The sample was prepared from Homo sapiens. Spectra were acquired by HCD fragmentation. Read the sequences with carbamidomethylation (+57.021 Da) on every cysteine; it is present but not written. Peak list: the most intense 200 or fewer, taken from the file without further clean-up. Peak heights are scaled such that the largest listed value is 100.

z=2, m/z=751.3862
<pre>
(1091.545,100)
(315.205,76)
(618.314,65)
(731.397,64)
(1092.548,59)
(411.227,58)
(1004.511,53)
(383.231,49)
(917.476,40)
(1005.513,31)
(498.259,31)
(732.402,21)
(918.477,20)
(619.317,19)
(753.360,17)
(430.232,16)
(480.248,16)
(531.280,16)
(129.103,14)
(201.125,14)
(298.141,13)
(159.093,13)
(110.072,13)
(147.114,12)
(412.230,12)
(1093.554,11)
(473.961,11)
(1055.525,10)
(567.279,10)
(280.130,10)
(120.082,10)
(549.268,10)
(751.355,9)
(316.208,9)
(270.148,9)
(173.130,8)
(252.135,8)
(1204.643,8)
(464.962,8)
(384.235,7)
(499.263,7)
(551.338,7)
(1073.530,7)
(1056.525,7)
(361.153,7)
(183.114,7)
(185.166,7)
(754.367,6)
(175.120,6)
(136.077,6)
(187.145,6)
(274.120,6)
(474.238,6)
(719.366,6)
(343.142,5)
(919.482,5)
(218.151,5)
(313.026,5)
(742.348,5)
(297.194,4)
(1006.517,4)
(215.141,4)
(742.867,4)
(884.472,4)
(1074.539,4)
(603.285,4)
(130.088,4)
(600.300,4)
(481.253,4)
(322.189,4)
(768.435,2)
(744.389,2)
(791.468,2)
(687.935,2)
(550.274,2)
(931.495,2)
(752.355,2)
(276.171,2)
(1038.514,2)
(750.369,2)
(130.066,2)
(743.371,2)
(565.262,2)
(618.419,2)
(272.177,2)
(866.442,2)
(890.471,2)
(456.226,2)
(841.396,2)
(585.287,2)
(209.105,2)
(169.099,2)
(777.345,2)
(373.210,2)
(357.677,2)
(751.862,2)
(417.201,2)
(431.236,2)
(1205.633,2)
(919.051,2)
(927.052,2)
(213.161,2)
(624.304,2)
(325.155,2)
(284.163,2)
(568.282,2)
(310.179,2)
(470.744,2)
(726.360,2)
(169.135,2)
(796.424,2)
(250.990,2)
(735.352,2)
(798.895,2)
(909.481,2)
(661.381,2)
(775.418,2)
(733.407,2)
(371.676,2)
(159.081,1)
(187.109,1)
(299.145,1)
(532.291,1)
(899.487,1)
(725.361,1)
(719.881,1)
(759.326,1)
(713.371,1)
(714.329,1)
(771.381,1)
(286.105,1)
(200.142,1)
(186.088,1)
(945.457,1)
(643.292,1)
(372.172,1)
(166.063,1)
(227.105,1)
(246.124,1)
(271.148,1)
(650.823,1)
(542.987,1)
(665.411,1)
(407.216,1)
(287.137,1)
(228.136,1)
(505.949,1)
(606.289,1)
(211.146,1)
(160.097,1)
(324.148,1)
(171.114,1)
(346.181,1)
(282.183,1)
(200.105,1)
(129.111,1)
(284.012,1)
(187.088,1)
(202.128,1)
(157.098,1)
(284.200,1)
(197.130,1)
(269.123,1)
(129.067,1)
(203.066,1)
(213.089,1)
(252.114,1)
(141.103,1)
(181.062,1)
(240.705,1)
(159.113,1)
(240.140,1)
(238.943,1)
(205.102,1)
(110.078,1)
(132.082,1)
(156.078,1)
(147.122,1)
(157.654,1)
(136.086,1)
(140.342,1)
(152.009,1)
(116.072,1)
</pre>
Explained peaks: y1-H2O at 129.103, y1-NH3 at 130.088, int(PA-CO) at 141.103, y1 at 147.114, imm W at 159.093, int(SV-CO) at 159.113, imm W 13C at 160.097, int(PA) at 169.099, b2-H2O at 181.062, int(VI-CO) at 185.166, int(SV) at 187.109, y2-H2O at 200.142, y2-NH3 at 201.125, y2-NH3 13C at 202.128, int(DP) at 213.089, int(VI) at 213.161, y2 at 218.151, int(SW-CO) at 246.124, a3 at 270.148, a3 13C at 271.148, int(SW) at 274.120, b3-H2O at 280.130, y3-H2O at 297.194, b3 at 298.141, b3 13C at 299.145, y3 at 315.205, y3 13C at 316.208, int(SSW-H2O) at 343.142, int(SSW) at 361.153, a4 at 383.231, a4 13C at 384.235, b4 at 411.227, b4 13C at 412.230, int(LSTD) at 417.201, y4 at 430.232, y4 13C at 431.236, int(ISSW) at 474.238, b5-H2O at 480.248, b5-H2O 13C at 481.253, b5 at 498.259, b5 13C at 499.263, y5 at 531.280, b6-H2O at 567.279, b6-H2O 13C at 568.282, b6 at 585.287, y6-H2O at 600.300, y6 at 618.314, y6 13C at 619.317, y7 at 731.397, y7 13C at 732.402, y7 13C2 at 733.407, prec-NH3 2+ at 742.867, prec-NH3 2+ 13C at 743.371, b7-H2O at 753.360, b7-H2O 13C at 754.367, b8-H2O at 866.442, y8 at 917.476, y8 13C at 918.477, y8 13C2 at 919.482, y9 at 1004.511, y9 13C at 1005.513, y9 13C2 at 1006.517, y10-H2O at 1073.530, y10-H2O 13C at 1074.539, y10 at 1091.545, y10 13C at 1092.548, y10 13C2 at 1093.554
Proposed peptides: {"(pyro)-QSVISSWLSTDPAK": "99%"}
Modifications: cyclisation to pyroglutamate on the N-terminus
Matched intensity: 77%
Protein's organism: Homo sapiens
Neutral mass: 1500.758 Da
Residues the ladder does not order: Q1-V3